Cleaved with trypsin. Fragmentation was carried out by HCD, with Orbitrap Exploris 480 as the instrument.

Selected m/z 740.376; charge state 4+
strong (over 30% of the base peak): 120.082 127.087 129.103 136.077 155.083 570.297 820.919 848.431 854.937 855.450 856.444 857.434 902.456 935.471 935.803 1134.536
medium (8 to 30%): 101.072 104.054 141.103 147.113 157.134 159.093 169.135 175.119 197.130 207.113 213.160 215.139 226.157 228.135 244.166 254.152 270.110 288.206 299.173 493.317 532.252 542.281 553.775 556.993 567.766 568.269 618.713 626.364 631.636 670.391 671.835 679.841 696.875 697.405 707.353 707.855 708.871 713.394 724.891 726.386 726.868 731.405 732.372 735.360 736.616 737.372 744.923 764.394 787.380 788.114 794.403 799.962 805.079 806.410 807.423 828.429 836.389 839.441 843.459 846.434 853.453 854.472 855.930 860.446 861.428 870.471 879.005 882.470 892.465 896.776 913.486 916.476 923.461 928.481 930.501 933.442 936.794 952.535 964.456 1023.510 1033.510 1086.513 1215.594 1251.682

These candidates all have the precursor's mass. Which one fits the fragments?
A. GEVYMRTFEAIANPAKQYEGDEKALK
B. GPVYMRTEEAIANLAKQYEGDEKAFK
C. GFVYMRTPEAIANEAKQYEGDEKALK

B.

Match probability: 0.99
Peak assignments:
| m/z | ion |
|---|---|
| 935.80 | y24³⁺ isotope |
| 902.46 | y23³⁺ |
| 129.10 | y1-H2O |
| 155.08 | b2 |
| 856.44 | y15²⁺ |
| 136.08 | immonium Y |
| 127.09 | a2 |
| 1134.54 | b10 |
| 820.92 | y14²⁺ |
| 935.47 | y24³⁺ |
| 120.08 | immonium F |
| 568.27 | b10²⁺ isotope |
| 1086.51 | y9 |
| 707.86 | b13-H2O²⁺ |
| 254.15 | b3 |
| 707.35 | y12²⁺ |
| 147.11 | y1 |
| 226.16 | a3 |
| 671.84 | y11²⁺ |
| 794.40 | y7 |
| 567.77 | b10²⁺ |
| 104.05 | immonium M |
| 101.07 | immonium Q |
| 923.46 | y8 |
| 764.39 | b14-H2O²⁺ |
| 787.38 | b7-H2O |
| 928.48 | b17-NH3²⁺ |
| 493.32 | y4 |
| 532.25 | b9²⁺ |
| 299.17 | IAN internal |
| 737.37 | y6 |